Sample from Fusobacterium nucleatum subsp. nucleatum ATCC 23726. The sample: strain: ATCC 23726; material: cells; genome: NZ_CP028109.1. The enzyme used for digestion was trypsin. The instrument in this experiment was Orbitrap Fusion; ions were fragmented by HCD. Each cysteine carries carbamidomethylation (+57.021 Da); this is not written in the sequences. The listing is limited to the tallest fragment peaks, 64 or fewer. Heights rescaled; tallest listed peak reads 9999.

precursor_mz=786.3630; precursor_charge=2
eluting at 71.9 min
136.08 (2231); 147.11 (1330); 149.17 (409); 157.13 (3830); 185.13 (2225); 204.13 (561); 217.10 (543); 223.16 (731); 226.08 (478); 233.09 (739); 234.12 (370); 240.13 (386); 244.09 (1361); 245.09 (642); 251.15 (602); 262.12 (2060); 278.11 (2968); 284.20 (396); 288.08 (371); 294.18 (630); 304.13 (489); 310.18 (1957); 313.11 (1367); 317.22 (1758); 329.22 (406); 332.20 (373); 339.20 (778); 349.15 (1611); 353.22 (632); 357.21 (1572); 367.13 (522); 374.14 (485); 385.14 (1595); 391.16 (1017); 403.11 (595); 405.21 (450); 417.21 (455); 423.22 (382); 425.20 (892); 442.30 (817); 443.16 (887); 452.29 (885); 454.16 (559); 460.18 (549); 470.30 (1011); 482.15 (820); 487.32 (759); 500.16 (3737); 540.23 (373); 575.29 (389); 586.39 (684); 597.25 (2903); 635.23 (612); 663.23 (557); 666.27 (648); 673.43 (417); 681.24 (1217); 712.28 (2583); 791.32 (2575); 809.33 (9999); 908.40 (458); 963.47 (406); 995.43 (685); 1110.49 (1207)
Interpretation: YNALSEEDQVEFK - high
Elemental formula: C69H102N16O26
Matched intensity: 14%
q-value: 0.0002
Species: Fusobacterium nucleatum
Order not shown by the fragments: Y1-N2, S5-V10
Assignments: imm. Y 136.08, y1 147.11, b2 278.11, y2 294.18, b3 349.15, y3-H2O 405.21, y3 423.22, y9 1110.49